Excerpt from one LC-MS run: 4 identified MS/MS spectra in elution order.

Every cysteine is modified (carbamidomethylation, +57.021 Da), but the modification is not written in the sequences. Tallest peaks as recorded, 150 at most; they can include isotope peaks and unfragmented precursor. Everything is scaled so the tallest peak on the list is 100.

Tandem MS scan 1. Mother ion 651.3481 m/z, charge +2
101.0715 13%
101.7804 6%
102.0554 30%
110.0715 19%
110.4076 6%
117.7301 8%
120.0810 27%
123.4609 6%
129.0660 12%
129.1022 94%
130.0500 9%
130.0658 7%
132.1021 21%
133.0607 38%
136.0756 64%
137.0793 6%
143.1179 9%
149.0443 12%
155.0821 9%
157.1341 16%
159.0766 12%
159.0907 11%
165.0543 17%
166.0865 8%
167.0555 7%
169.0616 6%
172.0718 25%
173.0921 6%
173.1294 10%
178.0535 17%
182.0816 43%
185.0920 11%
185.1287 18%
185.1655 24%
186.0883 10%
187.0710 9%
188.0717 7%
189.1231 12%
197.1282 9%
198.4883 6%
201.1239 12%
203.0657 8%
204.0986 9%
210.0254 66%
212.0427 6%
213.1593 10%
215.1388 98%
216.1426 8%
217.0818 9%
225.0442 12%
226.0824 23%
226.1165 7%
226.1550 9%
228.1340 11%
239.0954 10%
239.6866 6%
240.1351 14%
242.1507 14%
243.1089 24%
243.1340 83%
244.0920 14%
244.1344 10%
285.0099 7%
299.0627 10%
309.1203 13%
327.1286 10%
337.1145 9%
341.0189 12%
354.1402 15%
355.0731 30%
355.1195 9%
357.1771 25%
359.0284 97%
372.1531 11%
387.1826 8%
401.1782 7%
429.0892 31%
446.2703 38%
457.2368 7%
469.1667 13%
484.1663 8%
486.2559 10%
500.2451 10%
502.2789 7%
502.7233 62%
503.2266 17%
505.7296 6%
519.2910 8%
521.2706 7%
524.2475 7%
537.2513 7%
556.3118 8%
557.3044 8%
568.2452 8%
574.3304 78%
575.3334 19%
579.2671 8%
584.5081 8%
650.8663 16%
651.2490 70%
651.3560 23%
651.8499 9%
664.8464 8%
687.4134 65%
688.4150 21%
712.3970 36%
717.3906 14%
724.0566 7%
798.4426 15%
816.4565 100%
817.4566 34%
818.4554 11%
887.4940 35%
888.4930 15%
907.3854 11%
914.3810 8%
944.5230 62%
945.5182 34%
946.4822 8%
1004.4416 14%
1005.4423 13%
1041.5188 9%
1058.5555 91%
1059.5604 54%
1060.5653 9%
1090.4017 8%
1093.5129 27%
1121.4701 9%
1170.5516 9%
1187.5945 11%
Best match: LENGAEIQRTGL via the M+1 peak - 99%
Calculated mass: 1299.6783 Da
Backbone bonds with an ion: 10 of 11
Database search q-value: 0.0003
Taxon: Homo sapiens
Measured neutral mass: 1300.682 Da (M+1 peak)
Labelled peaks: 816.4565 -> y7 | 215.1388 -> a2 | 1058.5555 -> y10 | 243.1340 -> b2 | 574.3304 -> y5 | 687.4134 -> y6 | 944.5230 -> y9 | 1059.5604 -> y10 isotope | 446.2703 -> y4 | 887.4940 -> y8 | 817.4566 -> y7 isotope | 945.5182 -> y9 isotope | 102.0554 -> Imm-E | 357.1771 -> b3 | 243.1089 -> NGA internal | 132.1021 -> y1 | 688.4150 -> y6 isotope | 575.3334 -> y5 isotope | 888.4930 -> y8 isotope | 798.4426 -> y7-H2O | 101.0715 -> Imm-Q | 189.1231 -> y2 | 372.1531 -> ENGA internal | 1187.5945 -> y11 | 818.4554 -> y7 2nd isotope | 1060.5653 -> y10 2nd isotope | 557.3044 -> y5-NH3 | 216.1426 -> a2 isotope | 521.2706 -> y10-NH3++

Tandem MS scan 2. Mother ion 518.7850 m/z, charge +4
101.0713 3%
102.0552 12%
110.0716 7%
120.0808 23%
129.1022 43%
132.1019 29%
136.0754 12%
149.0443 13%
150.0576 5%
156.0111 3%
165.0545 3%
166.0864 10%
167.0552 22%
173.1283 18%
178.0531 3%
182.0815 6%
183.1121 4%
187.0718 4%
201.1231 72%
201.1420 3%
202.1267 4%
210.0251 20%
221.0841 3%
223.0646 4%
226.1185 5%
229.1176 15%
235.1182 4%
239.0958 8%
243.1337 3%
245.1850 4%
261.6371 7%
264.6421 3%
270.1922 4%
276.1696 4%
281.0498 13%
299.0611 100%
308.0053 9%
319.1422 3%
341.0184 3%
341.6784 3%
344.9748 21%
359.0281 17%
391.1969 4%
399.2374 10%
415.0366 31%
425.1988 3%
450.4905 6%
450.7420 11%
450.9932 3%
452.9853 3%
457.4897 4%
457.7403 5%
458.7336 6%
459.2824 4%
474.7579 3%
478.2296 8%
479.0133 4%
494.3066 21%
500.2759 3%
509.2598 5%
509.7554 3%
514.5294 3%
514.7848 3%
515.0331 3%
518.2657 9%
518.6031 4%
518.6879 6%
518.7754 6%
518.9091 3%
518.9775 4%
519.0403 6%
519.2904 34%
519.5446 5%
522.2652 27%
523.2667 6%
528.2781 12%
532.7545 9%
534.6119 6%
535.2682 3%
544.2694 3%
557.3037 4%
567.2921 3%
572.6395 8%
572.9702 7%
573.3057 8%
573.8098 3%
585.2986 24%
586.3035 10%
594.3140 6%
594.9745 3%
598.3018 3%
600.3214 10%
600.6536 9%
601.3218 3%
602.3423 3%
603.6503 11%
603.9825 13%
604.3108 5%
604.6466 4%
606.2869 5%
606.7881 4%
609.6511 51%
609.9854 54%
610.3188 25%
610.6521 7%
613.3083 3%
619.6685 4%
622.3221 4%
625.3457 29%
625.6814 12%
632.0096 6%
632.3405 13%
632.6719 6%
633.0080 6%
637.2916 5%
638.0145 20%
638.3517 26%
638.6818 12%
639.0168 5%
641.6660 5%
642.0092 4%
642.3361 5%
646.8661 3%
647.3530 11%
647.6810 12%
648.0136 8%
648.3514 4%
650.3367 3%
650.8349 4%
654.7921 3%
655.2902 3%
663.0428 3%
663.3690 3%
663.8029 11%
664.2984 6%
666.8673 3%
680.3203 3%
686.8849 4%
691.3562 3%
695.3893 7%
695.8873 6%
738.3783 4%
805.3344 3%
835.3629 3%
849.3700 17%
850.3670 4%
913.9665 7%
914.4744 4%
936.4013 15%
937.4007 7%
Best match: RLEEGPPHTKNWRPQLL via the M+1 peak - 99%
Calculated mass: 2070.1123 Da
Backbone bonds with an ion: 11 of 16
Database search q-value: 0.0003
Measured neutral mass: 2071.111 Da (M+1 peak)
Labelled peaks: 609.9854 -> b15+++ isotope | 609.6511 -> b15+++ | 132.1019 -> y1 | 638.3517 -> y10-NH3++ | 610.3188 -> b15+++ 2nd isotope | 585.2986 -> b5 | 102.0552 -> Imm-E | 528.2781 -> b4 | 647.3530 -> b16+++ | 399.2374 -> b3 | 586.3035 -> b5 isotope | 695.3893 -> y11++ | 110.0716 -> Imm-H | 610.6521 -> b15+++ 3rd isotope | 913.9665 -> b15++ | 458.7336 -> b8++ | 695.8873 -> y11++ isotope | 534.6119 -> b13+++ | 509.2598 -> b9++ | 914.4744 -> b15++ isotope | 270.1922 -> b2 | 245.1850 -> y2 | 557.3037 -> a5 | 686.8849 -> y11-NH3++ | 264.6421 -> b4++ | 567.2921 -> b5-H2O | 341.6784 -> b6++ | 101.0713 -> Imm-Q | 646.8661 -> y10++

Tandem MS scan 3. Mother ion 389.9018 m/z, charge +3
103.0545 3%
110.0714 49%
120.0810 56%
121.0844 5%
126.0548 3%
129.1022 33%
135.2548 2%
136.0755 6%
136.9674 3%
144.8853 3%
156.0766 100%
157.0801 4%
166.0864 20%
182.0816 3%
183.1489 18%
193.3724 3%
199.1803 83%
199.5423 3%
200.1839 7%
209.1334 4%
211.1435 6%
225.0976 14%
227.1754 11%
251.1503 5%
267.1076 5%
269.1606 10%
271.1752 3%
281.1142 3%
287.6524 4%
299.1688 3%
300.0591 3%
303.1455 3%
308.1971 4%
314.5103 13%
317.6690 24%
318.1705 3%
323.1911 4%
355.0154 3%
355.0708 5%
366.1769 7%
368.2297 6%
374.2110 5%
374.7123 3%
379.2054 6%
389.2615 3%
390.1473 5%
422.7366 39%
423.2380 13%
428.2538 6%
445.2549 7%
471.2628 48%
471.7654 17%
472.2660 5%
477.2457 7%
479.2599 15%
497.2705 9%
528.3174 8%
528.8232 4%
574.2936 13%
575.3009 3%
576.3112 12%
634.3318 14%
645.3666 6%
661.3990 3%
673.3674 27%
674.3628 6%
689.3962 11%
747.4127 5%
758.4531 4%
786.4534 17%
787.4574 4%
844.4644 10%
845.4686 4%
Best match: LLPPIHEVIH - 99%
Calculated mass: 1166.6812 Da
Backbone bonds with an ion: 8 of 9
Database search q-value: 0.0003
Taxon: Homo sapiens
Measured neutral mass: 1166.684 Da
Labelled peaks: 156.0766 -> y1 | 199.1803 -> a2 | 110.0714 -> Imm-H | 471.2628 -> y8++ | 422.7366 -> y7++ | 673.3674 -> PPIHEV internal | 317.6690 -> y5++ | 183.1489 -> LP-CO internal | 471.7654 -> y8++ isotope | 479.2599 -> y4-H2O | 634.3318 -> y5 | 574.2936 -> PPIHE internal | 423.2380 -> y7++ isotope | 314.5103 -> y8+++ | 576.3112 -> PIHEV internal | 227.1754 -> b2 | 689.3962 -> PIHEVI internal | 844.4644 -> y7 | 269.1606 -> y2 | 497.2705 -> y4 | 445.2549 -> PPIH internal | 200.1839 -> a2 isotope | 477.2457 -> PIHE internal | 366.1769 -> HEV internal | 368.2297 -> y3 | 211.1435 -> LP internal | 472.2660 -> y8++ 2nd isotope | 747.4127 -> y6 | 374.2110 -> y6++ | 251.1503 -> y2-H2O | 267.1076 -> HE internal | 157.0801 -> y1 isotope | 308.1971 -> LPP internal | 845.4686 -> y7 isotope | 374.7123 -> y6++ isotope | 318.1705 -> y5++ isotope | 575.3009 -> PPIHE internal isotope

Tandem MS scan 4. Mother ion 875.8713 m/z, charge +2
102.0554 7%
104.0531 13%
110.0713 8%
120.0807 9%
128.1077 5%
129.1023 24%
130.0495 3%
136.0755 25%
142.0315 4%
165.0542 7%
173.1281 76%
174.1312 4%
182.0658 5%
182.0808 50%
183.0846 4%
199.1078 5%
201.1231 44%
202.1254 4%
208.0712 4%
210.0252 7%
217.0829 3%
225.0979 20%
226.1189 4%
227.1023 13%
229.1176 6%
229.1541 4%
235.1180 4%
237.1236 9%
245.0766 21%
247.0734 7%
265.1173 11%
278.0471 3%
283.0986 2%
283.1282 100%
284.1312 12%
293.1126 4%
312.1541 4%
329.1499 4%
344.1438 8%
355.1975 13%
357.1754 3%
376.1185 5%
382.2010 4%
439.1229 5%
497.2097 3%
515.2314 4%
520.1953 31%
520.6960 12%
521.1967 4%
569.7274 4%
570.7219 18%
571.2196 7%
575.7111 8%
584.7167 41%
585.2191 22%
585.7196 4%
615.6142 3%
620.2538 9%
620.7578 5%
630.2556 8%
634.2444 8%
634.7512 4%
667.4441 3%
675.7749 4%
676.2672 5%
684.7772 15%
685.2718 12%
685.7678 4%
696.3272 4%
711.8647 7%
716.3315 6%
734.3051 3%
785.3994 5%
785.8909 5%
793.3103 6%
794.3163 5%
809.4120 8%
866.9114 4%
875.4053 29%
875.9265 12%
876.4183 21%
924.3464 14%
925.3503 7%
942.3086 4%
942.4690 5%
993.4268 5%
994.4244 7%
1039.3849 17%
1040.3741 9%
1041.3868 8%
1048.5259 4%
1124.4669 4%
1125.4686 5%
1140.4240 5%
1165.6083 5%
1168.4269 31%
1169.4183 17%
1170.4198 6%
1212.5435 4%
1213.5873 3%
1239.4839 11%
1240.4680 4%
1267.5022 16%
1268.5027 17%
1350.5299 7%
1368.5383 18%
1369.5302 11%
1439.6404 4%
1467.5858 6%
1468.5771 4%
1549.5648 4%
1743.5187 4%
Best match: SLPEKCDYMDEVTY via the M+1 peak - 99%
Calculated mass: 1748.7273 Da
Backbone bonds with an ion: 7 of 13
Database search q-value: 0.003
Taxon: Homo sapiens
Measured neutral mass: 1749.728 Da (M+1 peak)
Labelled peaks: 283.1282 -> y2 | 173.1281 -> a2 | 182.0808 -> y1 | 201.1231 -> b2 | 136.0755 -> Imm-Y | 245.0766 -> DE internal | 1368.5383 -> b11 | 684.7772 -> b11++ | 227.1023 -> PE internal | 355.1975 -> PEK internal | 104.0531 -> Imm-M | 284.1312 -> y2 isotope | 1369.5302 -> b11 isotope | 1239.4839 -> b10 | 265.1173 -> y2-H2O | 620.2538 -> b10++ | 630.2556 -> PEKCD internal | 344.1438 -> DEV internal | 247.0734 -> MD internal | 102.0554 -> Imm-E | 1350.5299 -> b11-H2O | 994.4244 -> b8 isotope | 1467.5858 -> b12 | 793.3103 -> PEKCDY internal | 229.1176 -> EV internal | 993.4268 -> b8 | 199.1078 -> PE-CO internal | 794.3163 -> PEKCDY internal isotope | 676.2672 -> b11-NH3++ | 376.1185 -> MDE internal | 620.7578 -> b10++ isotope | 1125.4686 -> b9 isotope | 675.7749 -> b11-H2O++ | 1468.5771 -> b12 isotope | 202.1254 -> b2 isotope | 1124.4669 -> b9 | 183.0846 -> y1 isotope | 174.1312 -> a2 isotope | 382.2010 -> y3 | 734.3051 -> b12++ | 217.0829 -> DE-CO internal | 497.2097 -> b8++

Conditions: The origin of the sample is Homo sapiens. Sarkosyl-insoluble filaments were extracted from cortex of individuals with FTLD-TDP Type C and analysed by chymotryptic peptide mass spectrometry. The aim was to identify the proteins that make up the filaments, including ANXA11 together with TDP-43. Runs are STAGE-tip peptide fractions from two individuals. Sample conditions: material: prefrontal cortex, sarkosyl-insoluble filament extract; clinical group: FTLD-TDP type C; extract: sarkosyl-insoluble, chymotrypsin digest; fraction: 1. For digestion, chymotrypsin was used. Fragment spectra were generated by HCD and measured on Q Exactive Plus.